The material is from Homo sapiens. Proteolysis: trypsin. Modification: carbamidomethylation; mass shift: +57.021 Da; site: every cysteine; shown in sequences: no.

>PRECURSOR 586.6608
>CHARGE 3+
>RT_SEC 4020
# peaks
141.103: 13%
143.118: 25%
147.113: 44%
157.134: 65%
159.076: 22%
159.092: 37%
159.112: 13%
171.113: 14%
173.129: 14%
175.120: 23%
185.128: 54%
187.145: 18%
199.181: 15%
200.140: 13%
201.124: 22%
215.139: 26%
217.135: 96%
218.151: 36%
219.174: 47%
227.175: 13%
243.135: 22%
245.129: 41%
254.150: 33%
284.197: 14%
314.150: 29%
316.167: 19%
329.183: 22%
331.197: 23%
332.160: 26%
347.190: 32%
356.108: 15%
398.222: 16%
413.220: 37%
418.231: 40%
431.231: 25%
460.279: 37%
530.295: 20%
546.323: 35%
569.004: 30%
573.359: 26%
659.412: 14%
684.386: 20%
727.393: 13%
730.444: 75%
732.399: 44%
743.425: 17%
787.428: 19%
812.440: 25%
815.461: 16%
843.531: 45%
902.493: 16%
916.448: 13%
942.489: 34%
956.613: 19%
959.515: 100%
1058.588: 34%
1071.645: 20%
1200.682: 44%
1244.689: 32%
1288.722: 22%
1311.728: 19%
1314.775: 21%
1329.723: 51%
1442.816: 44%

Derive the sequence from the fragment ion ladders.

Converting the precursor at m/z 586.6608 (3+) to neutral mass gives 1756.961 Da.

y ladder, starting at 19.018 for water plus a proton, read from the C-terminus:
y1 147.113: +128.095 = K
y3 331.197: +184.084 = a gap (could be P + S, in either order)
y4 418.231: +87.034 = S
y5 546.323: +128.092 = K
y6 659.412: +113.089 = L/I
y7 730.444: +71.032 = A
y8 843.531: +113.087 = L/I
y9 956.613: +113.082 = L/I
y10 1071.645: +115.032 = D
y11 1200.682: +129.037 = E
y12 1329.723: +129.041 = E
y13 1442.816: +113.093 = L/I
Final y -> MH+: 315.15 = a stretch that the mass alone does not identify

Here is the b series, read from the N-terminus and starting from a proton (1.007):
b2 185.128: +184.121 = a gap (could be A + L/I, in either order)
b3 316.167: +131.039 = M

So far the sequence reads {184.121}MLEEDLLALKS{184.084}K, with masses in place of the unread parts. Mass does not tell L from I, so L stands for either.

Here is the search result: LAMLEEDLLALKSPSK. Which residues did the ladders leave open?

184.121 = LA (calculated 184.121)
184.084 = PS (calculated 184.085)
Calculated mass 1756.964 Da; observed 1756.961 Da.

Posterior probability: 99%
Peak identities: y1 (147.113); y3 (331.197); y4 (418.231); y5 (546.323); y6 (659.412); y7 (730.444); y8 (843.531); y9 (956.613); y10 (1071.645); y11 (1200.682); y12 (1329.723); y13 (1442.816); y14++ (787.428); b2 (185.128); b3 (316.167); y12-H2O (1311.728); a2 (157.134)